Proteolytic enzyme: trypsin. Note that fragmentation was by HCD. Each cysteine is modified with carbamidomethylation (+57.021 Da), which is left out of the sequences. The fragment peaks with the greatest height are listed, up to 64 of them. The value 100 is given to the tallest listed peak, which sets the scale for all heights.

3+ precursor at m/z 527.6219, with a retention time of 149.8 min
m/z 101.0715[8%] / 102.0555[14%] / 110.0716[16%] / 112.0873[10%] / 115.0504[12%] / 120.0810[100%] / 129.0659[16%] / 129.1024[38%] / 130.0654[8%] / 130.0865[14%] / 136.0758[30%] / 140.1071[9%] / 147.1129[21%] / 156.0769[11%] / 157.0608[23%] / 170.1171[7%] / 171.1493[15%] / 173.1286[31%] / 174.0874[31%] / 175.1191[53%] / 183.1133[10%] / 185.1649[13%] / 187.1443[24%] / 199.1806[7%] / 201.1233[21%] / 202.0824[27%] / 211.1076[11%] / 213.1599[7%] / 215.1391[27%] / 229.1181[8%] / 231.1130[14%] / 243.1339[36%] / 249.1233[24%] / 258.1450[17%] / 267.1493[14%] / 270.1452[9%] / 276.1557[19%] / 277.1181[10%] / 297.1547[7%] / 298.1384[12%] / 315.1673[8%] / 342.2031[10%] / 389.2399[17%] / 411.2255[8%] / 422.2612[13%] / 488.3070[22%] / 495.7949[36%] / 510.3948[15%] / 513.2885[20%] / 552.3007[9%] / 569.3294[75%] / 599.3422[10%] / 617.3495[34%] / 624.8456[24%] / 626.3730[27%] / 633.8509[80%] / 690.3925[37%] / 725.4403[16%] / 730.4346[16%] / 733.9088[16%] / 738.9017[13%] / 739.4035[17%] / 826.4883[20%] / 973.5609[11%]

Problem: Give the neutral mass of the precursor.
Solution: Computed: 1579.844 Da. Method: (m/z − 1.00728) × 3.

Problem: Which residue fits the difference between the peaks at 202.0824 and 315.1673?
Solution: The gap equals 113.0849 and corresponds to leucine or isoleucine (L/I), which has a residue mass of 113.0841.

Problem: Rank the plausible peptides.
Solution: NSLEFFTVLAQRR - very strong

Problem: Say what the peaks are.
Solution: 101.0715 immonium Q, 102.0555 immonium E, 112.0873 immonium R-NH3, 120.0810 immonium F, 173.1286 internal SL-CO, 174.0874 a2, 175.1191 y1, 183.1133 internal SL-H2O, 185.1649 internal VL-CO, 201.1233 internal SL, 202.0824 b2, 213.1599 internal VL, 215.1391 internal LE-CO, 231.1130 internal FT-H2O, 243.1339 internal LE, 249.1233 internal FT, 277.1181 internal EF, 297.1547 b3-H2O, 298.1384 b3-NH3, 315.1673 b3, 422.2612 y7++, 495.7949 y8++, 513.2885 y4-NH3, 569.3294 y9++, 624.8456 y10-H2O++, 626.3730 y5-NH3, 633.8509 y10++, 690.3925 y11++, 725.4403 y6-NH3, 733.9088 y12++, 826.4883 y7-NH3, 973.5609 y8-NH3

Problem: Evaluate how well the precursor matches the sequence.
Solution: Computed m/z 527.6230, giving -2.0 ppm error.

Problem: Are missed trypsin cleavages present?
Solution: Cleavage did not occur after R12; the total is 1.